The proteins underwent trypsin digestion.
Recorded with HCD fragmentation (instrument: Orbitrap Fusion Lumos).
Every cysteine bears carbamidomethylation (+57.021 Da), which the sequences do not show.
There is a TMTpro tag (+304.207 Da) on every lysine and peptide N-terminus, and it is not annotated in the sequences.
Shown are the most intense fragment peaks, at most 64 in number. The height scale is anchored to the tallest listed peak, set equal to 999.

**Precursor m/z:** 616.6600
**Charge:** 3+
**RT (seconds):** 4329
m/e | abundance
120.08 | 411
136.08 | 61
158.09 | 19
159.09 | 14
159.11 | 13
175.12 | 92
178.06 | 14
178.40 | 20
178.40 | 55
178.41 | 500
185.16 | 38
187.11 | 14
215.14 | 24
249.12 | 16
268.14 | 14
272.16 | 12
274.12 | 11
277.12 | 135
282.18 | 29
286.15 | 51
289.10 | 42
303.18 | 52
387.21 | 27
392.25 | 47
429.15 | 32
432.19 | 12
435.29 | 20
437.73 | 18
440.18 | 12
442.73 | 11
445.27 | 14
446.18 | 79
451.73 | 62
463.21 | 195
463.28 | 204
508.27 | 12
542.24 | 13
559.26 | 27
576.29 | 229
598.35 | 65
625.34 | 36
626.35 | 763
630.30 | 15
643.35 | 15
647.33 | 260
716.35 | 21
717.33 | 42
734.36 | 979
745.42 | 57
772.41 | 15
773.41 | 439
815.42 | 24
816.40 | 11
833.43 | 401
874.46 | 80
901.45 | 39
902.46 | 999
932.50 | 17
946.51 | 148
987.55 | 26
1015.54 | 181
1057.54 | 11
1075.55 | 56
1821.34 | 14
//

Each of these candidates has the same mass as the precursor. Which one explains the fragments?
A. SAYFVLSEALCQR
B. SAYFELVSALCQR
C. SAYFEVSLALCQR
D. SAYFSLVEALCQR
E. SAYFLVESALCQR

SAYFELVSALCQR, listed as B.

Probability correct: 0.99
Labelled peaks:
mz,ion
902.46,b5
734.36,y6
626.35,b3
773.41,b4
120.08,immonium F
833.43,y7
647.33,y5
576.29,y4
463.28,b2
463.21,y3
1015.54,b6
946.51,y8
277.12,internal-FE
175.12,y1
874.46,a5
446.18,y3-NH3
598.35,a3
136.08,immonium Y
745.42,a4
1075.55,y9
303.18,y2
286.15,y2-NH3
392.25,b1
717.33,y6-NH3
289.10,internal-CQ
559.26,y4-NH3
987.55,a6
815.42,y7-H2O
716.35,y6-H2O
435.29,a2
158.09,y1-NH3
249.12,internal-FE-CO
630.30,y5-NH3
445.27,b2-H2O
187.11,internal-VS
159.11,internal-VS-CO
432.19,internal-SALC
440.18,internal-YFE
272.16,internal-SAL
1057.54,y9-H2O
816.40,y7-NH3
274.12,internal-LC